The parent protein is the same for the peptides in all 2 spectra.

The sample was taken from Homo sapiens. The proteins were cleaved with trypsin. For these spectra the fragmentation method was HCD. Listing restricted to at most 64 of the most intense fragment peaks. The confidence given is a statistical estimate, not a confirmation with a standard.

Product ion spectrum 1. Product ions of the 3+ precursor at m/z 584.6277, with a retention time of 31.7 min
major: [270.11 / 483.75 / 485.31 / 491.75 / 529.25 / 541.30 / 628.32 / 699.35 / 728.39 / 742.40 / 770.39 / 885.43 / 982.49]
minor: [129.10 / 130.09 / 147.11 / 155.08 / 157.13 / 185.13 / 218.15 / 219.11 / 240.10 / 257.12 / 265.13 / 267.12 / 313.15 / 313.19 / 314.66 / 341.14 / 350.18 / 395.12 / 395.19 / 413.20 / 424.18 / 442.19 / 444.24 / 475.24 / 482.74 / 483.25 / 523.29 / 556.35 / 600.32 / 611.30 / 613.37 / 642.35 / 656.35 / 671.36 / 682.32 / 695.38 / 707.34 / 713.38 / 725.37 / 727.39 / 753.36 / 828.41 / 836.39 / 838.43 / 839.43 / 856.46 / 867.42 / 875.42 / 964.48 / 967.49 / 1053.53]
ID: [Carbamyl]-RQSNVAAPGDATPPAEK, confident, 99%
Peak identities: 147.11 (y1) | 444.24 (y4) | 541.30 (y5) | 642.35 (y6) | 713.38 (y7) | 828.41 (y8) | 885.43 (y9) | 982.49 (y10) | 491.75 (y10(2+)) | 1053.53 (y11) | 529.25 (b4) | 265.13 (b4(2+)) | 628.32 (b5) | 314.66 (b5(2+)) | 699.35 (b6) | 350.18 (b6(2+)) | 770.39 (b7) | 129.10 (y1-18) | 130.09 (y1-17) | 523.29 (y5-18) | 695.38 (y7-18) | 867.42 (y9-18) | 964.48 (y10-18) | 482.74 (y10-18(2+)) | 611.30 (b5-17) | 753.36 (b7-17) | 600.32 (a5) | 671.36 (a6) | 742.40 (a7) | 155.08 (internal PG) | 270.11 (internal PGD) | 341.14 (internal APGD) | 395.19 (internal PPAE) | 442.19 (internal PGDAT)

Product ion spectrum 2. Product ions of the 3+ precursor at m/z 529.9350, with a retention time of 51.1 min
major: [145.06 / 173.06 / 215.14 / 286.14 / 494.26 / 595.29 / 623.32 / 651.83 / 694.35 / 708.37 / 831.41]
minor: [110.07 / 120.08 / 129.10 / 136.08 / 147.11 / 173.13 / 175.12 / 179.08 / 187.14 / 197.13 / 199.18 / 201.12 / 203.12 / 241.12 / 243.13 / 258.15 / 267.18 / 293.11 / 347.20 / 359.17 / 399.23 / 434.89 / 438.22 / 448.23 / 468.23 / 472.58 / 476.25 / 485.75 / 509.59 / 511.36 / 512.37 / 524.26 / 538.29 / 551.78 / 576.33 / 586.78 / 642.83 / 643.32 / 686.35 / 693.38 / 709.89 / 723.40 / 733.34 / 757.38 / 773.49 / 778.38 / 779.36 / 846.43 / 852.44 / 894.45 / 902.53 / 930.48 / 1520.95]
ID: [Carbamyl]-EILSDRHAFETAR, confident, 99%
Peak identities: 175.12 (y1) | 347.20 (y3) | 476.25 (y4) | 623.32 (y5) | 694.35 (y6) | 831.41 (y7) | 494.26 (y8(2+)) | 551.78 (y9(2+)) | 595.29 (y10(2+)) | 651.83 (y11(2+)) | 434.89 (y11(3+)) | 708.37 (y12(2+)) | 173.06 (b1) | 286.14 (b2) | 399.23 (b3) | 757.38 (b6) | 894.45 (b7) | 485.75 (y8-17(2+)) | 586.78 (y10-17(2+)) | 642.83 (y11-18(2+)) | 643.32 (y11-17(2+)) | 145.06 (a1) | 258.15 (a2) | 524.26 (precursor-17(3+)) | 173.13 (internal LS-28) | 201.12 (internal LS) | 359.17 (internal SDR) | 110.07 (imm(H)) | 120.08 (imm(F))

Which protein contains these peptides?
Serine/threonine-protein phosphatase 1 regulatory subunit 10 (PPP1R10, Q96QC0).

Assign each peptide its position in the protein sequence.
RQSNVAAPGDATPPAEK (245-261), EILSDRHAFETAR (436-448).

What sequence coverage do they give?
30 of 940 residues covered (3%).